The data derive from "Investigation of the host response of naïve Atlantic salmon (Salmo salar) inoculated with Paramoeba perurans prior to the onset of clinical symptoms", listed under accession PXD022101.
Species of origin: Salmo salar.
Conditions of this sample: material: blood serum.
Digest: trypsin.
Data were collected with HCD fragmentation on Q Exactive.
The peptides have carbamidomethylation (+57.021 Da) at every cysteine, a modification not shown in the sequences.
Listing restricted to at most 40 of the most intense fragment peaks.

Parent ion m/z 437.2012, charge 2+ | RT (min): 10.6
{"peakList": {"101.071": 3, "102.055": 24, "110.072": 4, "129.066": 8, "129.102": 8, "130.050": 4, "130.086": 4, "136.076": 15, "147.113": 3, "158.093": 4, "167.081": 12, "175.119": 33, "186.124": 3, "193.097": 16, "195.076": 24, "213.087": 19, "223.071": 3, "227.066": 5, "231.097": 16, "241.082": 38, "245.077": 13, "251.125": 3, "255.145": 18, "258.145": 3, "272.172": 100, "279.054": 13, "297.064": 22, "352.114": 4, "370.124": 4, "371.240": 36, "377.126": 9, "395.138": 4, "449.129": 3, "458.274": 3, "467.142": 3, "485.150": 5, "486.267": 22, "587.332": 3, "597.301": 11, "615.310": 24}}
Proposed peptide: EEEDVPR - high
Modifications: none
Formula: C35H56N10O16
Theoretical neutral mass: 872.3876 Da
Backbone bonds with an ion: 5 of 6
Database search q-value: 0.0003
Protein: Complement C4 (LOC106573398, A0ABM3EVL7)
Ions assigned:
175.119	y(1)
272.172	y(2)
371.240	y(3)
486.267	y(4)
615.310	y(5)
158.093	y(1)-NH3
255.145	y(2)-NH3
597.301	y(5)-H2O
241.082	b(2)-H2O
370.124	b(3)-H2O
485.150	b(4)-H2O
102.055	a(1)
231.097	a(2)
227.066	int ED-H2O
245.077	int ED